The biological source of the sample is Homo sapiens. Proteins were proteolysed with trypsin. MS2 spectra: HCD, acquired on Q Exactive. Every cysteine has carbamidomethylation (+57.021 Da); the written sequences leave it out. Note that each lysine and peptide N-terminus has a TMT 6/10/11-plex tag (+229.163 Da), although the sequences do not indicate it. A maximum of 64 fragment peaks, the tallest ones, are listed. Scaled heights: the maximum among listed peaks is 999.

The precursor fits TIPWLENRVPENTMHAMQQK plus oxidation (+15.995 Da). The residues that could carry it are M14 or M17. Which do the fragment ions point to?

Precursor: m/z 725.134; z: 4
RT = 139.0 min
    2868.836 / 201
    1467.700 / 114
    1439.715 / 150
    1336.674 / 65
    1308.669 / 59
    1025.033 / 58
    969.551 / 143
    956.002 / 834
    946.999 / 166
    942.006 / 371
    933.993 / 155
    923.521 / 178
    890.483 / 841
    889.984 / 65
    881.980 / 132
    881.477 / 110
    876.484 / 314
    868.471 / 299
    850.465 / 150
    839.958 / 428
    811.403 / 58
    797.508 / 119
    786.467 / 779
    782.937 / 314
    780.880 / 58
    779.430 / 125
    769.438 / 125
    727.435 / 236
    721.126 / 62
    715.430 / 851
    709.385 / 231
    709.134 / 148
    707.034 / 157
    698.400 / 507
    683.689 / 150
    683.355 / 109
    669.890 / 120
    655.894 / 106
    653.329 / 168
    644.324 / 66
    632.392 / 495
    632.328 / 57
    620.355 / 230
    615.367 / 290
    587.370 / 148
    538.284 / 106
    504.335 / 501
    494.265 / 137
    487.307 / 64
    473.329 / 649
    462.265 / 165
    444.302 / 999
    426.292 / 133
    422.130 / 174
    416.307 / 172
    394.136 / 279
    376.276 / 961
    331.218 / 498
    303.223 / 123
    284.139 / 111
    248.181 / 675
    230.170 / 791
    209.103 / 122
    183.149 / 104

The ion evidence from b16+++ at 707.034, y5 at 850.465 and b14++ at 956.002 matches a modified M17 and not a modification on M14. site: M17 | peptide: TIPWLENRVPENTMHAM[Oxidation]QQK.

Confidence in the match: almost certain
Fragment ions: 444.30 b2, 376.28 y1, 715.43 y4-CH4SO, 890.48 b13++, 956.00 b14++, 230.17 cleaved tag, 786.47 y5-CH4SO, 504.34 y2, 331.22 b1, 632.39 y3, 839.96 b12++, 782.94 b11++, 615.37 y3-NH3, 727.44 b4, 709.39 parent-CH4SO++++ 13C, 620.36 b8++, 923.52 y6-CH4SO, 416.31 a2, 947.00 b14-H2O++, 462.27 y6-CH4SO++, 707.03 b16+++, 683.69 b15+++ 13C, 850.47 y5, 709.13 parent-CH4SO++++, 969.55 b6, 494.27 y6++, 426.29 b2-H2O, 881.98 b13-H2O++ 13C, 779.43 y4, 303.22 a1, 209.10 internal HA, 669.89 b9++, 284.14 internal PW, 881.48 b13-H2O++, 683.36 b15+++, 487.31 y2-NH3